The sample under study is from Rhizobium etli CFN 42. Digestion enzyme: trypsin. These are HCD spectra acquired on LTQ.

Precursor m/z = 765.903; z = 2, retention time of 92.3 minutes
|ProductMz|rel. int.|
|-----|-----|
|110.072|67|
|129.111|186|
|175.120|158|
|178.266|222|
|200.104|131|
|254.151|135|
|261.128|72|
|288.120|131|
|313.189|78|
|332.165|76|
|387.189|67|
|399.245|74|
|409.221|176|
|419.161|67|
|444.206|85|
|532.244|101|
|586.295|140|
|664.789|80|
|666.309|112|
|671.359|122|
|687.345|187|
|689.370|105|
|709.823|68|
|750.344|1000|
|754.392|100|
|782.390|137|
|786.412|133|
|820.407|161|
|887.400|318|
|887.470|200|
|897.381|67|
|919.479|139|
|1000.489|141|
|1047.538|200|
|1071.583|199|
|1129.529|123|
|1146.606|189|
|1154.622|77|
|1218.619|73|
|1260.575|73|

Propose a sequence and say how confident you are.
{"AQLM[Oxidation]ALTVTPNEAR": "98%"}

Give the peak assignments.
y1 175.120; y5 586.295; y6 687.345; y7 786.412; y10 1071.583; y11 1218.619; b2 200.104; b3 313.189; y11-CH4SO 1154.622; internal-LM[Oxidation]A 332.165
Likely interfering peptide: LSAMELHPEDYAR, charge 2, m/z 766.37; its peaks: y3 409.221; b5 532.244; y6 750.344; b7 782.390; y7 887.400; y8 1000.489; y9 1129.529; y10 1260.575